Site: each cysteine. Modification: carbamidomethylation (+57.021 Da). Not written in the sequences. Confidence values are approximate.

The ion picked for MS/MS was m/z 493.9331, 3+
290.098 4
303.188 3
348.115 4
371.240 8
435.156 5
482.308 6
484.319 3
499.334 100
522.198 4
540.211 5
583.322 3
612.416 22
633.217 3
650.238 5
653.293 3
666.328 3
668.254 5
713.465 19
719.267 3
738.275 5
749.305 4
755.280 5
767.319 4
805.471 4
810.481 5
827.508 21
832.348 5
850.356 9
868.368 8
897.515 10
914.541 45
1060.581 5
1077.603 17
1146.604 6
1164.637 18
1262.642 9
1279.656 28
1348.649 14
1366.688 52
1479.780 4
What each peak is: 499.334 -> y4; 612.416 -> y5 +L; 713.465 -> y6 +T; 827.508 -> y7 +N; 914.541 -> y8 +S; 1077.603 -> y9 +Y; 1164.637 -> y10 +S; 1279.656 -> y11 +D; 1366.688 -> y12 +S; 767.319 -> b7; 868.368 -> b8 +T; 482.308 -> y4-NH3; 810.481 -> y7-NH3; 897.515 -> y8-NH3; 1060.581 -> y9-NH3; 1262.642 -> y11-NH3; 749.305 -> b7-H2O; 850.356 -> b8-H2O; 1479.780 -> parent; 290.098 -> internal-SDS
Ranking:
1. LSDSYSNTLPVRK (prob. 0.99)
Elemental formula: C64H106N18O22
Calculated mass: 1478.7729 Da
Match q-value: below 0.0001
Organism: Mus musculus
Neutral mass: 1478.777 Da
Order not fixed by the main ion series: P10-K13

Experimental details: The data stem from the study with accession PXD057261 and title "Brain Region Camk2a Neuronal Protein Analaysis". Source organism: Mus musculus. Sample details: extract: BONCAT-labelled protein enrichment (DBCO beads). The protease used was trypsin. The mass spectrometer used for acquisition was timsTOF Pro.